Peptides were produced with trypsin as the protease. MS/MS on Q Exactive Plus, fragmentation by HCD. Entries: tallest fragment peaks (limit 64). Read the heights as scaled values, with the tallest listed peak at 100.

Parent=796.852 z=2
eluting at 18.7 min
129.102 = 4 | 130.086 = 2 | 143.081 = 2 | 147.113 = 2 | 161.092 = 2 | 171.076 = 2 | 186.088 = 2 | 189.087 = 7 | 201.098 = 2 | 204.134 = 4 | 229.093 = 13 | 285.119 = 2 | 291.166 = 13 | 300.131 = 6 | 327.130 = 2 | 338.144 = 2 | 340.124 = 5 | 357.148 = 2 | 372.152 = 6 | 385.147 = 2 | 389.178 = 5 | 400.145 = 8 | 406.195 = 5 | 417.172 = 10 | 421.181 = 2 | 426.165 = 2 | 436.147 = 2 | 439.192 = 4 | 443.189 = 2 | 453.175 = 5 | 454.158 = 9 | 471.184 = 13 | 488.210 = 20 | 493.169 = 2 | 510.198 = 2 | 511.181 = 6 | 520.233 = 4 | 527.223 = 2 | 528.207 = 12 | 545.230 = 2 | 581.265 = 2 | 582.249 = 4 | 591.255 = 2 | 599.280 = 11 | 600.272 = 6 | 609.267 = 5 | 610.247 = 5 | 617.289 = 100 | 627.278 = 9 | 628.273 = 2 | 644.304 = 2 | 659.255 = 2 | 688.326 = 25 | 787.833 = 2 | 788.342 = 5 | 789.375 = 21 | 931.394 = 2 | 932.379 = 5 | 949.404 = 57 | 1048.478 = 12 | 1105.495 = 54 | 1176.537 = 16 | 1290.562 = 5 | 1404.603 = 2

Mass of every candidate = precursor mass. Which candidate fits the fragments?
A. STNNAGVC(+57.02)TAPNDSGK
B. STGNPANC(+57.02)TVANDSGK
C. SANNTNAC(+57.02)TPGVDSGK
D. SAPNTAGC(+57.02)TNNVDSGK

Candidate A.

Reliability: 99%
Fragment assignments:
* 147.113 = y1
* 204.134 = y2
* 291.166 = y3
* 406.195 = y4
* 520.233 = y5
* 617.289 = y6
* 688.326 = y7
* 789.375 = y8
* 949.404 = y9
* 1048.478 = y10
* 1105.495 = y11
* 1176.537 = y12
* 1290.562 = y13
* 1404.603 = y14
* 189.087 = b2
* 417.172 = b4
* 488.210 = b5
* 545.230 = b6
* 644.304 = b7
* 129.102 = y1-H2O
* 130.086 = y1-NH3
* 599.280 = y6-H2O
* 931.394 = y9-H2O
* 932.379 = y9-NH3
* 171.076 = b2-H2O
* 285.119 = b3-H2O
* 400.145 = b4-NH3
* 471.184 = b5-NH3
* 527.223 = b6-H2O
* 528.207 = b6-NH3
* 627.278 = b7-NH3
* 161.092 = a2
* 389.178 = a4
* 788.342 = p-NH3²⁺
* 186.088 = internal-NA
* 201.098 = internal-NN-CO
* 229.093 = internal-NN
* 300.131 = internal-NNA
* 327.130 = internal-PND